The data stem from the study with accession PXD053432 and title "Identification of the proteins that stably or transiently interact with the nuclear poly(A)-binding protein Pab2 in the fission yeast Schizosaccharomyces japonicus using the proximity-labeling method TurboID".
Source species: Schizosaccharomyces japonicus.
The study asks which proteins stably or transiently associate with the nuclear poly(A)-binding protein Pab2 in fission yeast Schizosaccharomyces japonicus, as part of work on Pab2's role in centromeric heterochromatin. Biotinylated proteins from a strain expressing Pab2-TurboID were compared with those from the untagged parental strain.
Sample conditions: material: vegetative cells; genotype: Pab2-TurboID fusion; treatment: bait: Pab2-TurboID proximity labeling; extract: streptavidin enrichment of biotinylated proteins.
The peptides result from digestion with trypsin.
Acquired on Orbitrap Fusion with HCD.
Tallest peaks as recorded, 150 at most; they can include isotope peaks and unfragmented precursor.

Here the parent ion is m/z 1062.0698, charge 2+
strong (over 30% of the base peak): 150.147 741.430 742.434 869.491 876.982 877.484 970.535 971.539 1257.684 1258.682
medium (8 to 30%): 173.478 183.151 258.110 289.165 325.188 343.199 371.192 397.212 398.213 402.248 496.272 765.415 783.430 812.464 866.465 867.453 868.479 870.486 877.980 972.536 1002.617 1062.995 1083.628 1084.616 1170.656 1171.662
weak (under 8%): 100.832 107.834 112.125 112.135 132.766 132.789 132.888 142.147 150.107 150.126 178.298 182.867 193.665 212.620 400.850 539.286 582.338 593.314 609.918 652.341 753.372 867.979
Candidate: EAGIPIADVSSITGAPEILGGR
Match confidence: near certain, 99%
Precursor error: -0.9 ppm | Matched intensity: 59% | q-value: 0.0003 | From protein: IMPcyclohydrolase/phosphoribosylaminoimidazoleca rboxamideformyltransferase (ade10, B6K7H0) | Species: Schizosaccharomyces japonicus | Precursor neutral mass: 2122.125 Da | Stretches of unproven order: E1-G3, P5-V9, P16-I18, G20-R22
Interpreted peaks:
- 289.17: y3
- 402.25: y4
- 741.43: y7
- 812.46: y8
- 869.49: y9
- 970.54: y10
- 1083.63: y11
- 1170.66: y12
- 1257.68: y13
- 876.98: y18^2
- 258.11: b3
- 371.19: b4
- 866.47: b9
- 867.98: y18-H2O^2
- 868.48: y18-NH3^2
- 343.20: a4
- 397.21: int PIAD
- 398.21: int PIAD+i
- 742.43: y7+i
- 971.54: y10+i
- 972.54: y10+2i
- 1171.66: y12+i
- 1258.68: y13+i